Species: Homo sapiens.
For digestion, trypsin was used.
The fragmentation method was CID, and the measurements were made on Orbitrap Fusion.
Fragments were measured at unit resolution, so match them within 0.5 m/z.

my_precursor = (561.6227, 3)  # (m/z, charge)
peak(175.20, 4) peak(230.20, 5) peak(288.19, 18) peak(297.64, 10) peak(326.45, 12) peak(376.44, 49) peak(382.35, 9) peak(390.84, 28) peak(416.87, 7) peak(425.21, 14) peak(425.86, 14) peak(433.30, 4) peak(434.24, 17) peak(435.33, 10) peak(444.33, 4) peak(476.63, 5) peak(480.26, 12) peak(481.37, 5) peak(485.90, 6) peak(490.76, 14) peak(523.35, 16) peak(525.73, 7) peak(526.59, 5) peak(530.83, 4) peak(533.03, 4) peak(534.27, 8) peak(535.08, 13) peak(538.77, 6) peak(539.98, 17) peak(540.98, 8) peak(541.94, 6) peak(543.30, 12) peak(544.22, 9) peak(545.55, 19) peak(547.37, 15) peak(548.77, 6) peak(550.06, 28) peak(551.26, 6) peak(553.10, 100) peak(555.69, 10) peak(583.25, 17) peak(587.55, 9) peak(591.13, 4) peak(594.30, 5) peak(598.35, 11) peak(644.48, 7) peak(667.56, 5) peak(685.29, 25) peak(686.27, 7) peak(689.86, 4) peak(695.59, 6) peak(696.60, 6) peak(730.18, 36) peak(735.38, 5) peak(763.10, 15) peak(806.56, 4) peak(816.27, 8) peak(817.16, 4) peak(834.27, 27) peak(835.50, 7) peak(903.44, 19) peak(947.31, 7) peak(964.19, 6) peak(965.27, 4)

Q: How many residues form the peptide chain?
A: 12 residues long.

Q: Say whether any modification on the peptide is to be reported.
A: Yes, this peptide carries a TMT 6/10/11-plex tag on the N-terminus.

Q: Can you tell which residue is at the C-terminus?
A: Arginine, i.e. R.

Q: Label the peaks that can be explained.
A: {"175.20": "y1", "598.35": "y4", "685.29": "y5", "816.27": "y6", "903.44": "y7", "545.55": "y9(2+)", "480.26": "b2", "594.30": "b3", "297.64": "b3(2+)", "326.45": "b4(2+)", "390.84": "b5(2+)", "434.24": "b6(2+)", "543.30": "b8(2+)", "425.21": "b6-H2O(2+)", "490.76": "b7-H2O(2+)", "534.27": "b8-H2O(2+)", "555.69": "p-H2O(3+)", "481.37": "b2 13C", "686.27": "y5 13C", "817.16": "y6 13C"}

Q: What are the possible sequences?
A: (+229.16)-IHNGESMSYLFR
P(correct): 98%

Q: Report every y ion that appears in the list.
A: y1, y4, y5, y6, y7 and y9.

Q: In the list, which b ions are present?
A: b2, b3, b4, b5, b6 and b8.

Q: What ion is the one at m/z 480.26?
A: The identity of the m/z 480.26 peak is b2: the first 2 residues (IH), charge 1+.